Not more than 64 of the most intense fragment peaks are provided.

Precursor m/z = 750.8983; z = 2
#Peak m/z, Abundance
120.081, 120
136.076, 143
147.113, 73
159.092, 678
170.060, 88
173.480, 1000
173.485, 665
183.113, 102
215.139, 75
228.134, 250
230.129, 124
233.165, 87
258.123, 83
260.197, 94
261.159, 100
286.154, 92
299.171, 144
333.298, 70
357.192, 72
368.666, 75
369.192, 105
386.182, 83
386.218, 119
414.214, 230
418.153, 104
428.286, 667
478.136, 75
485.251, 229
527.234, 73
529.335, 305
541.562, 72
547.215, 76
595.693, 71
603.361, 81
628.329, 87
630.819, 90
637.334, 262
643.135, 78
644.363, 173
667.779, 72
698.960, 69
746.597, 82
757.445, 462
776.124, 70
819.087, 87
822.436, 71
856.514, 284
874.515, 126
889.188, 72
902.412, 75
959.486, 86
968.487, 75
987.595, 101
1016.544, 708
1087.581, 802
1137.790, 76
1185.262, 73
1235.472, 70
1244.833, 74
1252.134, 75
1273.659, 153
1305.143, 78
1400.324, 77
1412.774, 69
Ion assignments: y1 (147.113), imm(W) (159.092), b3 (228.134), WA-CO internal (230.129), WA internal (258.123), y2 (260.197), VW internal (286.154), AVW internal (357.192), a4 (386.218), b4 (414.214), WAC[Carbamidomethyl] internal (418.153), y4 (428.286), b5 (485.251), y5 (529.335), y11-H2O²⁺ (628.329), y11²⁺ (637.334), y6 (644.363), y7 (757.445), y8 (856.514), y9 (1016.544), y10 (1087.581), y11 (1273.659)
ID: GAVWAC[Carbamidomethyl]VLDTPALK - secure
Molecular formula: C68H109N17O19S; Theoretical neutral mass: 1499.7806 Da; Explained intensity: 55%; From protein: Serine-threonine kinase receptor-associated protein (CHLRE_06g302750v5, A8INH7); Measured neutral mass: 1499.782 Da

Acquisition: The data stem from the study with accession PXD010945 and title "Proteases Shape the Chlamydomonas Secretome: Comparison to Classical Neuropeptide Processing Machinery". Source species: Chlamydomonas reinhardtii. Sample details: material: soluble secretome of mating gametes; extract: SDS-PAGE gel slice, tryptic digest. The peptides result from digestion with trypsin. Recorded with HCD fragmentation (instrument: Orbitrap Fusion).